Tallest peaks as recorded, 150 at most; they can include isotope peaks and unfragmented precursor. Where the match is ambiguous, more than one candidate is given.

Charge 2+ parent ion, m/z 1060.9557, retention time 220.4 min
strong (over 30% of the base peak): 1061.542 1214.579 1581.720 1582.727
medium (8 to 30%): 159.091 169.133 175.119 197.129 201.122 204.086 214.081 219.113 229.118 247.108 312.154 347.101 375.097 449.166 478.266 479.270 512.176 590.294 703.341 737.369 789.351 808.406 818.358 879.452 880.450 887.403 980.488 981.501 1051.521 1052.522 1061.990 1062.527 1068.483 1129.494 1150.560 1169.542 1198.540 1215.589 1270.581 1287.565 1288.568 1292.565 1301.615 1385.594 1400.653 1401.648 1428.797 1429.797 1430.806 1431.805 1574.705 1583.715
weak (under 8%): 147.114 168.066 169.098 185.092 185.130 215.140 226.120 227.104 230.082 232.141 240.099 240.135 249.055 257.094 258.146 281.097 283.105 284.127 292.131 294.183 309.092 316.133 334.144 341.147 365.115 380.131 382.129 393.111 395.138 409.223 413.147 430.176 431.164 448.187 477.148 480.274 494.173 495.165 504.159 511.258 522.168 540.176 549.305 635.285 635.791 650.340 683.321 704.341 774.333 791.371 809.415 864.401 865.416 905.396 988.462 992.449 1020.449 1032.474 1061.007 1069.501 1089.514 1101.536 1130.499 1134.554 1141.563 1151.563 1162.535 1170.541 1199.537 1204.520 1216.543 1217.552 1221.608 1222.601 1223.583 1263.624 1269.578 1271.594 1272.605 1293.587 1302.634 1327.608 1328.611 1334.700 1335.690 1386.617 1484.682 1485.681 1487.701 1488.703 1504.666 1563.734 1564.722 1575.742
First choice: GSSC[Carboxymethyl]FPVDTTGFC[Carboxymethyl]LHSAIY (90%)
PTMs: carboxymethylation on C4 and carboxymethylation on C13 | Elemental formula: C93H133N21O32S2 | Theoretical neutral mass: 2119.8867 Da | Explained intensity: 16% | Backbone bonds with an ion: 9 of 18 | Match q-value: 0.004 | Organism: Callithrix jacchus | Termini: one end was not made by the enzyme | Order not shown by the fragments: G1-C4, G11-F12, C13-L14, H15-Y19
Ion assignments: 214.081: b(3)-H2O, 365.115: a(4), 375.097: b(4)-H2O, 393.111: b(4), 522.168: b(5)-H2O, 540.176: b(5), 590.294: y(5), 791.371: y(14)++, 864.401: y(7), 1068.483: y(9), 1169.542: y(10), 1170.541: y(10) iso1, 1270.581: y(11), 1271.594: y(11) iso1, 1272.605: y(11) iso2, 1385.594: y(12), 1484.682: y(13), 1485.681: y(13) iso1, 1563.734: y(14)-H2O, 1581.720: y(14), 1582.727: y(14) iso1

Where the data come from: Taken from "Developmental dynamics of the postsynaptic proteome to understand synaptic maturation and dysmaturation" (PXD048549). The study's record names Callithrix jacchus and Mus musculus. The study tracks how the protein composition of the postsynaptic density changes during brain development in mice (2 to 12 weeks) and common marmosets (0 to 24 months) using label-free proteomics of purified postsynaptic density fractions. This dataset holds a single marmoset brain run, so it supports no within-dataset comparison. Digestion protease: trypsin. Acquisition: HCD on Q Exactive HF-X.